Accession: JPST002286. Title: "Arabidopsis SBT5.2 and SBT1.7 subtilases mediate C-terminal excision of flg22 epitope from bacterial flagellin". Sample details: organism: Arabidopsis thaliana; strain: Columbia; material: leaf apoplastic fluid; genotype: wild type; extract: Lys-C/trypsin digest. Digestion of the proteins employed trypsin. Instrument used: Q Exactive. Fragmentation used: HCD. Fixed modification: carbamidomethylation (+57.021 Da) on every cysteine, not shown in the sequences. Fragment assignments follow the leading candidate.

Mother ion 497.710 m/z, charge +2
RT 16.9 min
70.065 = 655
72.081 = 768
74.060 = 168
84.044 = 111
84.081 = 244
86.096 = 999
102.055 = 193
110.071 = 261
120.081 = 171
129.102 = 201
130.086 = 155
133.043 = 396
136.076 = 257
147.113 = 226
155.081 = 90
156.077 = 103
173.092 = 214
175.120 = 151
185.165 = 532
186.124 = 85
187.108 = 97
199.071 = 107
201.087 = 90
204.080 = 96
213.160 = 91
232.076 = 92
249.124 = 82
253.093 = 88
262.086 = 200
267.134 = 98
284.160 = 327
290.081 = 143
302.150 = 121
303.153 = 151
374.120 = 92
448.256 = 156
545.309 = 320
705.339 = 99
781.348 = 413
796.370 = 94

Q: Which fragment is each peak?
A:
70.065 → Imm-P
84.044 → Imm-E-H2O
84.081 → Imm-K-NH3
102.055 → Imm-E
120.081 → Imm-F
129.102 → y1-H2O
130.086 → y1-NH3
133.043 → a1
147.113 → y1
262.086 → a2
290.081 → b2
302.150 → PGF internal
448.256 → y4
545.309 → y5
705.339 → y6

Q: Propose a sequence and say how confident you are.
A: CECPPGFK
Confidence in the match: confident, 99%

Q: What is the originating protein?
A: Vacuolar-sorting receptor 3 (VSR3, O80977, Arabidopsis thaliana), residues 501 to 508; it is shared, with other genes numbering 9.

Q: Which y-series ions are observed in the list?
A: y1, y4, y5 and y6.

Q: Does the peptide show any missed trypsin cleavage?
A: None.